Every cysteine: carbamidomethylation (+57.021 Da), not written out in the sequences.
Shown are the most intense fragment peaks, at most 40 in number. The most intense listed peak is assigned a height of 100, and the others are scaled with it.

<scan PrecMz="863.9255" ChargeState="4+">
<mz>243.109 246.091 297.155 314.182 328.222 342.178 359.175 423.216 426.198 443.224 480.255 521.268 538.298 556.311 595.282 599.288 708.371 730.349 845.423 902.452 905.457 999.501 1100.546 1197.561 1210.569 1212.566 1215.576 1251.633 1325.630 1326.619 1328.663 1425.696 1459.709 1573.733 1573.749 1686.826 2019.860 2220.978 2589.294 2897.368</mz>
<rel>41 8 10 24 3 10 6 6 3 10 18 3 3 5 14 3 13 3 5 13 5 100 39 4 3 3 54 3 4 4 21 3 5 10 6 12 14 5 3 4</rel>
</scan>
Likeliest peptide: GANVTLLYENEGKDYVINMIDTPGHIDFTGR (99%)
Modified residues: none
Formula: C152H234N40O50S
Observed mass: 3451.673 Da
Fragment matches: {"y9": 999.501, "y11": 1215.576, "b3": 243.109, "y10": 1100.546, "a4": 314.182, "y12": 1328.663, "y4": 480.255, "y5": 595.282, "y6": 708.371, "y8": 902.452, "y15": 1686.826, "b4": 342.178, "b5": 443.224, "int NM": 246.091, "int INM": 359.175, "y7++": 423.216, "y14": 1573.749, "b6": 556.311, "y7": 845.423, "y13": 1459.709, "y11-H2O": 1197.561, "y25": 2897.368, "y11-H2O++": 599.288, "int TLL": 328.222, "b6-H2O": 538.298, "b5-NH3": 426.198, "y13++": 730.349}

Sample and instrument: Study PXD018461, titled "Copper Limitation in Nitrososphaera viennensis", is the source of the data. Organism of origin: Nitrososphaera viennensis EN76. Recorded for this sample: strain: EN76; material: cells; treatment: copper limitation (TETA chelator); time: 13 days; extract: TRIzol protein extract. The protease here was trypsin. Source instrument: Q Exactive Plus. Fragments with a clear isotope pattern were recalculated as singly charged ions.